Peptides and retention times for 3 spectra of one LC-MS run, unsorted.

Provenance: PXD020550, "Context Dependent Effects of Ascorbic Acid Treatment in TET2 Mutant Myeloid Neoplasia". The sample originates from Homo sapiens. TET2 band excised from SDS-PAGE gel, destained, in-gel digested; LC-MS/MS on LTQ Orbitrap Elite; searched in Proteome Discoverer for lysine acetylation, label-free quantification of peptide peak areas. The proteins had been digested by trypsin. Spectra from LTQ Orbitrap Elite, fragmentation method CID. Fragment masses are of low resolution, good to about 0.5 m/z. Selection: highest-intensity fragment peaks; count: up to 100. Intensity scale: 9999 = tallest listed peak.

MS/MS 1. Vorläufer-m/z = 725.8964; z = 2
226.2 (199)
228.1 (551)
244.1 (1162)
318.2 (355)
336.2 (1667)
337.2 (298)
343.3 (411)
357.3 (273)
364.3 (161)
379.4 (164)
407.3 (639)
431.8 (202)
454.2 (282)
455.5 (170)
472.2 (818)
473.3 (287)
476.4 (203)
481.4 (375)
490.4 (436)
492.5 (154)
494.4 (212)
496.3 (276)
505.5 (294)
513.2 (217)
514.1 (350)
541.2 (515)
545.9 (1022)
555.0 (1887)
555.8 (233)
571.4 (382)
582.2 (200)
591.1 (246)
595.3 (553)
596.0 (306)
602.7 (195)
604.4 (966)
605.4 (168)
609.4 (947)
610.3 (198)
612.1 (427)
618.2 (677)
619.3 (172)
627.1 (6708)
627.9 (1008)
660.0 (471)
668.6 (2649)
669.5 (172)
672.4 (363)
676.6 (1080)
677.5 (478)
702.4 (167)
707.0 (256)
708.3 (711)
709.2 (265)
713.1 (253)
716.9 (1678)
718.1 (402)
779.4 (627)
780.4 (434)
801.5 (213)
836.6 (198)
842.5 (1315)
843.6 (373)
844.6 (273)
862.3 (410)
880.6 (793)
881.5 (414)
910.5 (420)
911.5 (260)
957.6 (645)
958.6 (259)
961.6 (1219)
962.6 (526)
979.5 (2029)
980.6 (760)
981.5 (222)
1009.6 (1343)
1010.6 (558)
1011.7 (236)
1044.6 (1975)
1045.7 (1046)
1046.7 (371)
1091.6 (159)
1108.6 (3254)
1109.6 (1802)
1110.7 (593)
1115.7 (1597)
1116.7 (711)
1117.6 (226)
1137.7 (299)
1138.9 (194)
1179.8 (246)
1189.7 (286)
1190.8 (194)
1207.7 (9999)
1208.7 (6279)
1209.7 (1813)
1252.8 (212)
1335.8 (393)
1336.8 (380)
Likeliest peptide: VVHASDK(ac)TVEVKP, firm
Peak annotations: 244.1 = y2; 318.2 = b3-H2O; 336.2 = b3; 343.3 = y3; 407.3 = b4; 454.2 = y4-H2O; 472.2 = y4; 473.3 = y4 isotope; 476.4 = b5-H2O; 494.4 = b5; 545.9 = b10-H2O^2+; 555.0 = b10^2+; 571.4 = y5; 604.4 = b11^2+; 609.4 = b6; 610.3 = b6 isotope; 627.1 = y11^2+; 668.6 = b12^2+; 672.4 = y6; 676.6 = y12^2+; 716.9 = precursor-H2O^2+; 779.4 = b7; 842.5 = y7; 843.6 = y7 isotope; 880.6 = b8; 881.5 = b8 isotope; 957.6 = y8; 958.6 = y8 isotope; 961.6 = b9-H2O; 979.5 = b9; 980.6 = b9 isotope; 1044.6 = y9; 1045.7 = y9 isotope; 1091.6 = b10-NH3; 1108.6 = b10; 1109.6 = b10 isotope; 1115.7 = y10; 1116.7 = y10 isotope; 1189.7 = b11-H2O; 1190.8 = b11-H2O isotope; 1207.7 = b11; 1208.7 = b11 isotope; 1252.8 = y11; 1335.8 = b12; 1336.8 = b12 isotope
Recorded at 28.8 min

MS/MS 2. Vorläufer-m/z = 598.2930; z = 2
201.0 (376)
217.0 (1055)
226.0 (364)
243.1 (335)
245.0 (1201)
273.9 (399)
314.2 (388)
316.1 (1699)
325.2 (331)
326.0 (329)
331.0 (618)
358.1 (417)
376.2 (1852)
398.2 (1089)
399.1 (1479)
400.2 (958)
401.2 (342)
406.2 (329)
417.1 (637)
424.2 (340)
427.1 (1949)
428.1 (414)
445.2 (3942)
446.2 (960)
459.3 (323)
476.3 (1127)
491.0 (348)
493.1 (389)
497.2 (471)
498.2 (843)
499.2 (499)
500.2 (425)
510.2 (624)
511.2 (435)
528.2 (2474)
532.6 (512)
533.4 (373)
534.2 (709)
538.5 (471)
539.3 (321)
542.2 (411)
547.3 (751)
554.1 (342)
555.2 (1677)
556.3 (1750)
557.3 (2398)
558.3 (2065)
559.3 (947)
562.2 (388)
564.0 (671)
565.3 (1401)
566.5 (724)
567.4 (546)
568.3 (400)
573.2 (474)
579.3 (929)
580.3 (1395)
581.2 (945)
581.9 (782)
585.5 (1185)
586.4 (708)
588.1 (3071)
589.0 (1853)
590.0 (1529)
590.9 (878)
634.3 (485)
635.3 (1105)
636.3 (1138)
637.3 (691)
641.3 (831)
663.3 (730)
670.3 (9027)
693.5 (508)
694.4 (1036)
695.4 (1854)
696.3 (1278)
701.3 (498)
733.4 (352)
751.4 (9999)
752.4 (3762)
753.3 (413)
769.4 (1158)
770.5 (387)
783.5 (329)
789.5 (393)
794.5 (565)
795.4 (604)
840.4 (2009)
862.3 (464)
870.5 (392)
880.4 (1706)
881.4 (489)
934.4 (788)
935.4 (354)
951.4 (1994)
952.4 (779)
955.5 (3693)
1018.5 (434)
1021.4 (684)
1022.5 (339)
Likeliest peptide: MLAEPVKTC(triox)R, good
Peak annotations: 217.0 = a2; 245.0 = b2; 316.1 = b3; 376.2 = y6^2+ or b7-H2O^2+; 417.1 = a4; 427.1 = y3; 428.1 = y3 isotope; 445.2 = b4; 446.2 = b4 isotope; 476.3 = y8^2+; 542.2 = b5; 555.2 = y4; 636.3 = y5-H2O; 641.3 = b6; 733.4 = y6-H2O; 751.4 = y6; 752.4 = y6 isotope; 769.4 = b7; 770.5 = b7 isotope; 862.3 = y7-H2O; 870.5 = b8; 880.4 = y7; 881.4 = y7 isotope; 951.4 = y8; 952.4 = y8 isotope; 1021.4 = b9; 1022.5 = b9 isotope
Recorded at 26.1 min

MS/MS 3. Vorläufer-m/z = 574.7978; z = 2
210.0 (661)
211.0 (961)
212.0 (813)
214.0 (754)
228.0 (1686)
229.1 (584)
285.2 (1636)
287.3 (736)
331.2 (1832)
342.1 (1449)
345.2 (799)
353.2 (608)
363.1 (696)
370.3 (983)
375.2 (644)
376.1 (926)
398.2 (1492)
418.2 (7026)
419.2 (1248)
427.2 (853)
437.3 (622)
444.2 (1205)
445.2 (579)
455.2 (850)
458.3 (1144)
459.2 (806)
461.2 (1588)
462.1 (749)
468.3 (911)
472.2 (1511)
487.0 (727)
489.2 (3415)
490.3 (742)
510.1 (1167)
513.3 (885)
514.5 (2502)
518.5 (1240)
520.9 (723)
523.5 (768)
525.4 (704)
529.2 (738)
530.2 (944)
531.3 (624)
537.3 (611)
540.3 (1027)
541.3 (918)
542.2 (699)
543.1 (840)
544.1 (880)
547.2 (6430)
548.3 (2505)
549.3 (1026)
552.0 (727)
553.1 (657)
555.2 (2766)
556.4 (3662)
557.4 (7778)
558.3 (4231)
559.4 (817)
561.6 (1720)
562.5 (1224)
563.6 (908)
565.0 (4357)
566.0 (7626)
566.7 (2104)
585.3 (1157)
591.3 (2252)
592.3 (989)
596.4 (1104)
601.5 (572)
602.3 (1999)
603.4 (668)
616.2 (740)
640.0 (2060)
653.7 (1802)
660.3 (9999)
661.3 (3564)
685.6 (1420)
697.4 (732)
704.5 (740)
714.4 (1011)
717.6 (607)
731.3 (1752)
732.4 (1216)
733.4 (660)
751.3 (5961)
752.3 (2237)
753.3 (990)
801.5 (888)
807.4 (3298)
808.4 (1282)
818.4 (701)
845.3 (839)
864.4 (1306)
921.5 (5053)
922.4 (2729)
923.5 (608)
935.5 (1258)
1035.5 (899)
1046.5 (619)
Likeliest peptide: LNNFIESPSK, firm
Peak annotations: 210.0 = b2-H2O; 211.0 = b2-NH3; 228.0 = b2; 331.2 = y3; 342.1 = b3; 418.2 = y4; 419.2 = y4 isotope; 461.2 = a4 or y8^2+; 472.2 = b4-NH3; 489.2 = b4; 490.3 = b4 isotope; 518.5 = y9^2+; 529.2 = y5-H2O; 530.2 = y5-NH3; 547.2 = y5; 548.3 = y5 isotope; 566.0 = precursor-H2O^2+; 585.3 = b5-NH3; 602.3 = b5; 603.4 = b5 isotope; 660.3 = y6; 661.3 = y6 isotope; 731.3 = b6; 807.4 = y7; 808.4 = y7 isotope; 818.4 = b7; 921.5 = y8; 922.4 = y8 isotope; 1035.5 = y9
Recorded at 33.5 min